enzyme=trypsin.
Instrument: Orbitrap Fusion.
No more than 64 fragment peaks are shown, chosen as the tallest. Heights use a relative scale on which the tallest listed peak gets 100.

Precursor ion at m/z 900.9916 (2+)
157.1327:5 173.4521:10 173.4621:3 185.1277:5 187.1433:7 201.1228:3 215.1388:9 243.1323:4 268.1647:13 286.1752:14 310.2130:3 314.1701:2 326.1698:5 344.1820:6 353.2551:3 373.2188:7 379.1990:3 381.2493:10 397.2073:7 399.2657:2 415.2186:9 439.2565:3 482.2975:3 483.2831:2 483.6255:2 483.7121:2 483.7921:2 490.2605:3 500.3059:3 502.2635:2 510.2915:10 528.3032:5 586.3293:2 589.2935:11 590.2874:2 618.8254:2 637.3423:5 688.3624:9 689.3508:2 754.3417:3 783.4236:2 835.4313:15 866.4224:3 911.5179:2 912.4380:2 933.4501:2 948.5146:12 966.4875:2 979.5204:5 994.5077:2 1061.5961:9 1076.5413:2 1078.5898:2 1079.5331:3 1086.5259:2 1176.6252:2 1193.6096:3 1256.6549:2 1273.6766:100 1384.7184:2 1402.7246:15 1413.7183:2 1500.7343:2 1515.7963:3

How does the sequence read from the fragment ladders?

The precursor is at m/z 900.9916, its charge is 2+, and its neutral mass is 1799.969 Da.

y fragments, read from the C-terminus, starting with one water and one proton (19.018):
y? 373.2188: +354.2010 = a gap of unknown composition
y? 502.2635: +129.0447 = E
y? 589.2935: +87.0300 = S
y? 688.3624: +99.0689 = V
y? 835.4313: +147.0689 = F
y? 948.5146: +113.0833 = L/I
y? 1061.5961: +113.0815 = L/I
y? 1176.6252: +115.0291 = D
y? 1273.6766: +97.0514 = P
y? 1402.7246: +129.0480 = E
y? 1515.7963: +113.0717 = L/I
Subtracting the last y ion from MH+: 285.18 = a gap of unknown composition

We read the b series from the N-terminus, starting from a proton (1.007):
b2 185.1277: +184.1204 = possibly A + L/I
b3 286.1752: +101.0475 = T
b5 528.3032: +242.1280 = possibly E + L/I, or K + N

What the steps support is [184.1204]TLEPDLLFVSE[354.2010]; they leave the rest open. Read L as L or I.

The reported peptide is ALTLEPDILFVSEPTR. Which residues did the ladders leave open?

The gap of 184.1204 is AL, calculated 184.121.
The gap of 354.2010 is PTR, calculated 354.202.
The whole peptide comes to 1799.967 Da, against 1799.969 measured.

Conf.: very strong, 99%
Fragment ions:
373.2188  y(3)
502.2635  y(4)
589.2935  y(5)
688.3624  y(6)
835.4313  y(7)
948.5146  y(8)
1061.5961  y(9)
1176.6252  y(10)
1273.6766  y(11)
637.3423  y(11)++
1402.7246  y(12)
1515.7963  y(13)
185.1277  b(2)
286.1752  b(3)
528.3032  b(5)
1256.6549  y(11)-NH3
1384.7184  y(12)-H2O
268.1647  b(3)-H2O
381.2493  b(4)-H2O
510.2915  b(5)-H2O
157.1327  a(2)
500.3059  a(5)
187.1433  internal LT-CO
215.1388  internal LT
243.1323  internal LE
326.1698  internal PDI
344.1820  internal TLE
439.2565  internal PDIL